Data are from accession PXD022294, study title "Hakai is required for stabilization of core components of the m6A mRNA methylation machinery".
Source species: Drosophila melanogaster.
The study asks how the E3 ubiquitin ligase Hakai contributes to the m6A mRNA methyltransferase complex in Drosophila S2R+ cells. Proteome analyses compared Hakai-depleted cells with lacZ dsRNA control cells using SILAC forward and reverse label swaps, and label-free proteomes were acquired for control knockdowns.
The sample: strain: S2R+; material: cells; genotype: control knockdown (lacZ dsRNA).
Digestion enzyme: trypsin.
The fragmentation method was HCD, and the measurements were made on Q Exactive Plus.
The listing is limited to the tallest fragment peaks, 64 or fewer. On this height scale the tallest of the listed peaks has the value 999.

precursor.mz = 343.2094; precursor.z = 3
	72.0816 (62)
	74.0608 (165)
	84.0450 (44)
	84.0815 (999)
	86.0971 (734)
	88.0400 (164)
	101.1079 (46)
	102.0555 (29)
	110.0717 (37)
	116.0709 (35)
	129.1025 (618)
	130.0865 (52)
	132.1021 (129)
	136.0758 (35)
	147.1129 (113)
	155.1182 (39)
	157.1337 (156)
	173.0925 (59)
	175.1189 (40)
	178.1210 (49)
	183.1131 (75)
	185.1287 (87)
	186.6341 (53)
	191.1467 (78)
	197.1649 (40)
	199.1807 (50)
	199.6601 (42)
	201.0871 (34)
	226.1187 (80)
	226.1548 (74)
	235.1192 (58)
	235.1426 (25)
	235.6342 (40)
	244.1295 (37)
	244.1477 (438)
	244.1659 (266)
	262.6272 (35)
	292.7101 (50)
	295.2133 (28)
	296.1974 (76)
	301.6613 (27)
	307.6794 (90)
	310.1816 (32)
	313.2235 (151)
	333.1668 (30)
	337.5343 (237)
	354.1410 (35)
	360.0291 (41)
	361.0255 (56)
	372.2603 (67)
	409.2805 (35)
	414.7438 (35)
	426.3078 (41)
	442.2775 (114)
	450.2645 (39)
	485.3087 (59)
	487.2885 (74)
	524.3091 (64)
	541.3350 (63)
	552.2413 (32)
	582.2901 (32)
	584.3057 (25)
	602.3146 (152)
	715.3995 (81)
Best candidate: KALIDDKPK
Confidence in the match: 0.99
Modifications: none | Formula: C46H82N12O14 | Intensity explained: 78% | Protein match: E1 ubiquitin-activating enzyme (Uba1, Q8T0L3) | Organism: Drosophila melanogaster | Observed mass: 1026.606 Da | Order not fixed by the main ion series: none
Explained peaks: imm K-NH3 = 84.0815 | imm L/I = 86.0971 | y1-H2O = 129.1025 | y4²⁺ = 244.1477 | y2 = 244.1659 | precursor-NH3³⁺ = 337.5343 | y1²⁺ = 74.0608 | imm D = 88.0400 | int AL-CO = 157.1337 | y5 = 602.3146 | b3 = 313.2235 | y1 = 147.1129 | int AL = 185.1287 | y6 = 715.3995 | b3-NH3 = 296.1974 | b2-NH3 = 183.1131 | y2-H2O = 226.1548 | y4 = 487.2885 | y3 = 372.2603 | b5-NH3 = 524.3091 | b5 = 541.3350 | y3²⁺ = 186.6341 | y1-NH3 = 130.0865 | y3-NH3²⁺ = 178.1210 | a1 = 101.1079 | b4 = 426.3078 | y4-NH3²⁺ = 235.6342 | y8²⁺ = 450.2645 | int DK = 244.1295 | y7²⁺ = 414.7438 | b4-NH3 = 409.2805 | b3-H2O = 295.2133 | y5²⁺ = 301.6613 | y5-H2O = 584.3057 | y4-H2O²⁺ = 235.1426